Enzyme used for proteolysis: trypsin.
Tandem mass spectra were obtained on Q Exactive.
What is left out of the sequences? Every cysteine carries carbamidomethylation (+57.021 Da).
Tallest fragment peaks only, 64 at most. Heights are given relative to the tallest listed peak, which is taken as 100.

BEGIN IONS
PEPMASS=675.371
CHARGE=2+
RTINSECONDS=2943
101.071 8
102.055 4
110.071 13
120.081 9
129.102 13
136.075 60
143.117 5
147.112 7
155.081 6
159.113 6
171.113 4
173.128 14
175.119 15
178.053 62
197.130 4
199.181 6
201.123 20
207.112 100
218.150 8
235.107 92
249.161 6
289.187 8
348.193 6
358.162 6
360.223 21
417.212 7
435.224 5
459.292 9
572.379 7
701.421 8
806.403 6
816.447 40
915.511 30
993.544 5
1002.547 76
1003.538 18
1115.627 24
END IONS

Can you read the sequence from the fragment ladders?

The precursor appears at m/z 675.371 with charge 2+; its neutral mass is 1348.727 Da.

y series, read from the C-terminus, starting from water plus a proton (19.018):
y1 147.112: +128.094 = K
y2 218.150: +71.038 = A
y3 289.187: +71.037 = A
y4 360.223: +71.036 = A
y5 459.292: +99.069 = V
y6 572.379: +113.087 = L/I
y7 701.421: +129.042 = E
y8 816.447: +115.026 = D
y9 915.511: +99.064 = V
y10 1002.547: +87.036 = S
y11 1115.627: +113.080 = L/I
The last y ion falls 234.11 short of MH+, which corresponds to a gap consistent with A + Y, or F + S, or H + P

From a start of one proton (1.007), the b ions read from the N-terminal end:
b2 235.107: +234.100 = a gap consistent with A + Y, or F + S, or H + P
b3 348.193: +113.086 = L/I
b4 435.224: +87.031 = S

Result: [234.100]LSVDELVAAAK, incomplete where a mass is shown. Mass does not tell L from I, so L stands for either.

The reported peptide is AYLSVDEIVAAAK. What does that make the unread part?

234.100 = AY (calculated 234.100)
Whole peptide: calculated 1348.724 Da, measured 1348.727.

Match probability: 0.99
Peaks accounted for:
m/z 102.055: immonium E
m/z 129.102: y(1)-18
m/z 136.075: immonium Y
m/z 143.117: internal VA-28
m/z 147.112: y(1)
m/z 171.113: internal VA
m/z 201.123: y(2)-17
m/z 207.112: a(2)
m/z 218.150: y(2)
m/z 235.107: b(2)
m/z 289.187: y(3)
m/z 348.193: b(3)
m/z 358.162: internal DEI
m/z 360.223: y(4)
m/z 417.212: b(4)-18
m/z 435.224: b(4)
m/z 459.292: y(5)
m/z 572.379: y(6)
m/z 701.421: y(7)
m/z 816.447: y(8)
m/z 915.511: y(9)
m/z 1002.547: y(10)
m/z 1115.627: y(11)